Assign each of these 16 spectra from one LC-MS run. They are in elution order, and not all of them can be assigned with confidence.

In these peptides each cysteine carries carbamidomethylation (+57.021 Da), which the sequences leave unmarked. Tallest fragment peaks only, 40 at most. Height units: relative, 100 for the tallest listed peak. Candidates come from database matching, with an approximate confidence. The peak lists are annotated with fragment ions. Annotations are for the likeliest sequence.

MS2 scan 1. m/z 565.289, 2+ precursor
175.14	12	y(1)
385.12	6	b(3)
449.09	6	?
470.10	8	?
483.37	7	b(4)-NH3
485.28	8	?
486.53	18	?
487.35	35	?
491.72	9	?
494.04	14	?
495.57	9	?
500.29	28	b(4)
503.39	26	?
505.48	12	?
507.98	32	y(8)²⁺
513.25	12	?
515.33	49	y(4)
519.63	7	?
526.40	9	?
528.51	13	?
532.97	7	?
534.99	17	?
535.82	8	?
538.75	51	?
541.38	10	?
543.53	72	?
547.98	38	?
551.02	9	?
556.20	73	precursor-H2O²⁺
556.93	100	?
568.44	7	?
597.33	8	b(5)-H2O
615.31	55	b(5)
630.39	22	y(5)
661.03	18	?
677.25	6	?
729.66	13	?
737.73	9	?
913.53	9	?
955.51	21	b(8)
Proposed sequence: DRIDDPSRR
Posterior probability: 0.80
Other contenders: none close

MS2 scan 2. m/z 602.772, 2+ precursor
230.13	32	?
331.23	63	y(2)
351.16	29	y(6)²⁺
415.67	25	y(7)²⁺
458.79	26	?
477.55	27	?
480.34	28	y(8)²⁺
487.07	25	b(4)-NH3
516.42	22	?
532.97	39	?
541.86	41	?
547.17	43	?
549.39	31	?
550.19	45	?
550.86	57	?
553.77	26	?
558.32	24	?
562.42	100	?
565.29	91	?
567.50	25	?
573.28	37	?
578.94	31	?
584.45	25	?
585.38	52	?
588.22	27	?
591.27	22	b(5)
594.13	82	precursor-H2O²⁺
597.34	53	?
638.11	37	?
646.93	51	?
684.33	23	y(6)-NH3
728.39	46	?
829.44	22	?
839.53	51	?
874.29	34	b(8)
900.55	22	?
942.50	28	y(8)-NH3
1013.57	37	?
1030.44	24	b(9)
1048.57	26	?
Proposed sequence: MNEESPADRR
Posterior probability: 0.98
Other contenders: none close
Molecular formula: C46H77N17O19S

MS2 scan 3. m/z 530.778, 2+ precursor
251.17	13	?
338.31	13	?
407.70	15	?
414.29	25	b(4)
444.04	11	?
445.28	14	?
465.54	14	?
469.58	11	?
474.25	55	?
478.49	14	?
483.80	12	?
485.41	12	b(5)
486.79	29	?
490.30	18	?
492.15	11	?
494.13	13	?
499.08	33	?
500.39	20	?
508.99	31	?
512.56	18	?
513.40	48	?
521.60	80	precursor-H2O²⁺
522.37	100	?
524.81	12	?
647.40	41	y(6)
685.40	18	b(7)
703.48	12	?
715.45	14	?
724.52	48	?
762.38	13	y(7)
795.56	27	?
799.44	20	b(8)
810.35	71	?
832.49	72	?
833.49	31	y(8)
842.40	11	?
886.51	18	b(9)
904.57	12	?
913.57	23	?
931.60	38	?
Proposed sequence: ARADASLNSR
Posterior probability: 0.98
Other contenders: none close
Molecular formula: C41H73N17O16

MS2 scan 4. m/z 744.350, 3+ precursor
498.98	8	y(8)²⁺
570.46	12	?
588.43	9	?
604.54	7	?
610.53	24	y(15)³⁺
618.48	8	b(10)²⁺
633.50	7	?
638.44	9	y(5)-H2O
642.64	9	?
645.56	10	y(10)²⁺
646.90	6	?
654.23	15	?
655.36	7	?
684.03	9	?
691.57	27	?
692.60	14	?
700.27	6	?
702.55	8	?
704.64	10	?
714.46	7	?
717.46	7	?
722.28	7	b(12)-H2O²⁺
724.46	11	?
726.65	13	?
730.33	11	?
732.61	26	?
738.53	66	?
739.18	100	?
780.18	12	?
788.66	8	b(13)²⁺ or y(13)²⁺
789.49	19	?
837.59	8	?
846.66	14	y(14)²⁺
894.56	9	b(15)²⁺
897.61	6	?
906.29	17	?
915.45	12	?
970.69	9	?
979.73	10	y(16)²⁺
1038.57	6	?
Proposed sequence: CLEHDTGERHPENPDRLR
Posterior probability: 0.80
Other contenders: none close

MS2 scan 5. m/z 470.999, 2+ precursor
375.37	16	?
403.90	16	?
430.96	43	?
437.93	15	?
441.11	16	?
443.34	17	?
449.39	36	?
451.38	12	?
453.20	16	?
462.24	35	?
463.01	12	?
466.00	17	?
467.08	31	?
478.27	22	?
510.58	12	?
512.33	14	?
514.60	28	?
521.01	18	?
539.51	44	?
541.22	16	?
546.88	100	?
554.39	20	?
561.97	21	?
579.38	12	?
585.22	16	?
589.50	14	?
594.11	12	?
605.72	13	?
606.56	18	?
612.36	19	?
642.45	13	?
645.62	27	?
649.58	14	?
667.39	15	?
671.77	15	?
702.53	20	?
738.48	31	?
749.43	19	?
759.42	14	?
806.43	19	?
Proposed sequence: no peptide assigned

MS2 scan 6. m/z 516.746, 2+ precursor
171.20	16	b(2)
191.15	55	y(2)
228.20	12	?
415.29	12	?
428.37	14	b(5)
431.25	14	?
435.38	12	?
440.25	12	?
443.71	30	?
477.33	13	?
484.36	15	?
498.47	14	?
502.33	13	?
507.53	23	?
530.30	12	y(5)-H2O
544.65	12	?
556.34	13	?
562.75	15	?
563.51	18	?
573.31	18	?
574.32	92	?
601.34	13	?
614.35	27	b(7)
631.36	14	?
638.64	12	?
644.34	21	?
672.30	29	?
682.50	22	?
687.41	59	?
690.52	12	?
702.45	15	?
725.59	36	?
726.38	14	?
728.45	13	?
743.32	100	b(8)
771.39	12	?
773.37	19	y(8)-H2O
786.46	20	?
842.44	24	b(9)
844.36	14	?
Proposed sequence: VAAADGEEVTA
Posterior probability: 0.75
Other contenders: none close

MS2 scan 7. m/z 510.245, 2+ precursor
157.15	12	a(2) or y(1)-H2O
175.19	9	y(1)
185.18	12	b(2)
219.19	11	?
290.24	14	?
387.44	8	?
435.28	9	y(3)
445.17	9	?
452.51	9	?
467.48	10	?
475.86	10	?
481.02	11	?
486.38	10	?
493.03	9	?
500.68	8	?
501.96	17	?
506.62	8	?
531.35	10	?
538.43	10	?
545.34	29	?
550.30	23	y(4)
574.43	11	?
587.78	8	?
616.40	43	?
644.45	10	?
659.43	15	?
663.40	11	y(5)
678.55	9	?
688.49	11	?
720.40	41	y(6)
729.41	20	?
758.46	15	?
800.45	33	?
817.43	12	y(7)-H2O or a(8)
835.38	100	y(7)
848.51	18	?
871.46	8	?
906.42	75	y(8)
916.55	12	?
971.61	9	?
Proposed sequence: IADGLDMER
Posterior probability: 0.99
Other contenders: none close
Molecular formula: C41H70N12O16S

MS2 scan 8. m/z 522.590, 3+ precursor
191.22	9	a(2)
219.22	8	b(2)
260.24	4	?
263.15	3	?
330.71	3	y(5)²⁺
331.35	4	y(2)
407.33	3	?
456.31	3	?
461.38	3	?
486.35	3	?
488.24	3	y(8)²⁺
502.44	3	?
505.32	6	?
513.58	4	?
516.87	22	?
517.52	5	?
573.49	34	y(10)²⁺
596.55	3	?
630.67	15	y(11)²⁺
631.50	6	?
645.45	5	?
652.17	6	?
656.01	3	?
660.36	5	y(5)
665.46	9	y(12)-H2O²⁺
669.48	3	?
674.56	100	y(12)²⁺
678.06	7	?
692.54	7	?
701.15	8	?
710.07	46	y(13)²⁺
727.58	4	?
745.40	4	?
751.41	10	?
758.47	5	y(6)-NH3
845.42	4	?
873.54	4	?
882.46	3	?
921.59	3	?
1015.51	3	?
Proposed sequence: FASDLGLSDEAERR
Posterior probability: 0.99
Other contenders: none close
Molecular formula: C65H104N20O25

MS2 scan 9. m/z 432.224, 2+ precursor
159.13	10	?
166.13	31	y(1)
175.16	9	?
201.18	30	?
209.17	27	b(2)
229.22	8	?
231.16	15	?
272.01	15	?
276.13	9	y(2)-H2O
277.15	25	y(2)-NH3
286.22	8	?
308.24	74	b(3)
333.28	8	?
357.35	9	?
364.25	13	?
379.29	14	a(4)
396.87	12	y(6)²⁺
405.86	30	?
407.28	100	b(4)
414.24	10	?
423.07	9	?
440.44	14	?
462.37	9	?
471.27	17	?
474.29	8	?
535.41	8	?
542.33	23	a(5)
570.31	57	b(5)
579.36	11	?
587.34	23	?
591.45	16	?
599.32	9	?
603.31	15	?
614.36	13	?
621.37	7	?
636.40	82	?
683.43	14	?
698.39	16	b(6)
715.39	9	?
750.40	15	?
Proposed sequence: AHVVYQF
Posterior probability: 0.90
Other contenders: none close
Molecular formula: C42H58N10O10

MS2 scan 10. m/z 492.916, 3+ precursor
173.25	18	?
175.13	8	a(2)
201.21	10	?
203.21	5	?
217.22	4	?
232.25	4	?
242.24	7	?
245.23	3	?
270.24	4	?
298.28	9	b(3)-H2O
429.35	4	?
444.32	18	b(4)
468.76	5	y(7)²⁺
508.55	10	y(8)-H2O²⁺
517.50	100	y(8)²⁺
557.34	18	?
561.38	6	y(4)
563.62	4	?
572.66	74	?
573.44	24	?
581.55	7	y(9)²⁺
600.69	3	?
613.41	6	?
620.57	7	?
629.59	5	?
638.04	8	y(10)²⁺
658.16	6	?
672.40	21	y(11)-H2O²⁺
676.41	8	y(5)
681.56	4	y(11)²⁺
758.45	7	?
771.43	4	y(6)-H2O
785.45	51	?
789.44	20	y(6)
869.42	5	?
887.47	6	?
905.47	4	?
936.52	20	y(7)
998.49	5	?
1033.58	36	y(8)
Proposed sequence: DSLQPFLDREEK
Posterior probability: 0.99
Other contenders: none close
Molecular formula: C64H101N17O23

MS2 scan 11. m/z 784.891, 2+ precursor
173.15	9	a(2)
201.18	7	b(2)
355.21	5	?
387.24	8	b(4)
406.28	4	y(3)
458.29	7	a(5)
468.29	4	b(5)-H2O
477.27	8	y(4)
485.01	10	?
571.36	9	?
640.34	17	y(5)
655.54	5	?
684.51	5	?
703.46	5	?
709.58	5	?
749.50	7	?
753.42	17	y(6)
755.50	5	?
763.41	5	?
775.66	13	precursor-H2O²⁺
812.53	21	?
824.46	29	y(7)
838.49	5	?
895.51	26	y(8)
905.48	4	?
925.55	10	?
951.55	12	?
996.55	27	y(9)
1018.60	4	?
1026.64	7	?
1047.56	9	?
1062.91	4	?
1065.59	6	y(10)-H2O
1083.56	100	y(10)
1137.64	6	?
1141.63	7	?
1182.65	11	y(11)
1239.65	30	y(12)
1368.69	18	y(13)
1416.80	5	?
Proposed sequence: SIEGVSTAALYAACR
Posterior probability: 0.99
Other contenders: none close
Molecular formula: C66H109N19O23S

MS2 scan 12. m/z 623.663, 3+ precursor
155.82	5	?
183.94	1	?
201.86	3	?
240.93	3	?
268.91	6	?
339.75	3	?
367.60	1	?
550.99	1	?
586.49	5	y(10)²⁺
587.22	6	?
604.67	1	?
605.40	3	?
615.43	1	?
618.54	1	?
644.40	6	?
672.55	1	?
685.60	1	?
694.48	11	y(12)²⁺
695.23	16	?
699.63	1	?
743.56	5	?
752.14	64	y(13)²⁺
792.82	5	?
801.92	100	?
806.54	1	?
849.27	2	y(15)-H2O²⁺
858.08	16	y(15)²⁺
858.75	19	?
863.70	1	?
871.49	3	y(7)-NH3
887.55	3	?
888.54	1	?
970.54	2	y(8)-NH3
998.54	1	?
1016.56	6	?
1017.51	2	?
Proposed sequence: GPIVDTDALVSELRNNR
Posterior probability: 0.90
Other contenders: none close
Molecular formula: C78H133N25O28

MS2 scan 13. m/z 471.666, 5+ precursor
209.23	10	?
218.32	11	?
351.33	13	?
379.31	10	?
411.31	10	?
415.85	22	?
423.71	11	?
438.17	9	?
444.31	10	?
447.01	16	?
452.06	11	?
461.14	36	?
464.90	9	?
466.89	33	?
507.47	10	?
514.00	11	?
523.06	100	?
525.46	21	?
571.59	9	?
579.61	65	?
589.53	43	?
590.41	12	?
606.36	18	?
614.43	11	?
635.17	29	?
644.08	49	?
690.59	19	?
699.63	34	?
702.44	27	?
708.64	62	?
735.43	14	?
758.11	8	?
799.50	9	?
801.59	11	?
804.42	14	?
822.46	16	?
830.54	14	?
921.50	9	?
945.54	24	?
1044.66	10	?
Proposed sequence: unknown

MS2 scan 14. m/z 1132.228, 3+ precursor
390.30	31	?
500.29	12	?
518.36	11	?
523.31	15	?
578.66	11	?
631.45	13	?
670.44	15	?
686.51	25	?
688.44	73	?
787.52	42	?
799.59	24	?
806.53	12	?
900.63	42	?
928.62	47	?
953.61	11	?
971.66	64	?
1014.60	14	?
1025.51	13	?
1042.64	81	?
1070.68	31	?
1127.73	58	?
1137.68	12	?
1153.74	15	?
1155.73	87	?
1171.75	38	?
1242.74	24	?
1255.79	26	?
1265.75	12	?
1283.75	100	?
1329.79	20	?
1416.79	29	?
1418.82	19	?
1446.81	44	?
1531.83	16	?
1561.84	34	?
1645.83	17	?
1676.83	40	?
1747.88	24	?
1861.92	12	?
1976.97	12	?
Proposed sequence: no peptide assigned

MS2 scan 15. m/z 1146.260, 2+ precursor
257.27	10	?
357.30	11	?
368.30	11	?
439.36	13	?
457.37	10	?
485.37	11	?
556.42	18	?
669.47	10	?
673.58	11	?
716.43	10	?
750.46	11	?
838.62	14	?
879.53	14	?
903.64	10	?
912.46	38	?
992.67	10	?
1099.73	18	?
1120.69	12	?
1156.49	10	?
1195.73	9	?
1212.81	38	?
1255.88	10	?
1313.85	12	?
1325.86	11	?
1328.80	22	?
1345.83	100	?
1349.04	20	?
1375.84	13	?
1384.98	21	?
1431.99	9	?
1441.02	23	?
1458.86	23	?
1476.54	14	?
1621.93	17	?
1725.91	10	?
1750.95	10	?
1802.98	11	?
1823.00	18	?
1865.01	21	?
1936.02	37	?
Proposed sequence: unidentified

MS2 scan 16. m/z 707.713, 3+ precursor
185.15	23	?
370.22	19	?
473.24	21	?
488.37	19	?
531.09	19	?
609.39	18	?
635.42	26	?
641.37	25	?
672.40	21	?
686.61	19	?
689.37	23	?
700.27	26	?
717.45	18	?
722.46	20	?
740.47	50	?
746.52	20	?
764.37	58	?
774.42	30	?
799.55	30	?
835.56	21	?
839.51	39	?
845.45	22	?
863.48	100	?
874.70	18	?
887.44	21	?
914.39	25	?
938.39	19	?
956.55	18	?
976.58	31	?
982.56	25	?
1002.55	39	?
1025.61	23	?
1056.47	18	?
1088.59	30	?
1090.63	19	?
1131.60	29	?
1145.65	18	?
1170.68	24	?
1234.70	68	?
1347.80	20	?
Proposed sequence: unidentified

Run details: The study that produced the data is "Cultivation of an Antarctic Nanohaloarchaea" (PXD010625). Cell pellet bead-beaten in RIPA buffer; proteins separated on 3-8% Tris-acetate gel, silver-stained, sliced by size range, reduced, alkylated, trypsin-digested in gel; nanoLC-MS/MS on Orbitrap Fusion Lumos. Recorded for this sample: run type: fraction series; organism: Candidatus Nanohaloarchaeum antarcticus with Halorubrum lacusprofundi (enrichment co-culture); material: cells (whole cell protein extract); extract: SDS-PAGE gel slice, in-gel trypsin digest; fraction: gel slice below 52 kDa. The digest was prepared with trypsin. The instrument in this experiment was Orbitrap Fusion Lumos. Fragments were measured at unit resolution, so match them within 0.5 m/z.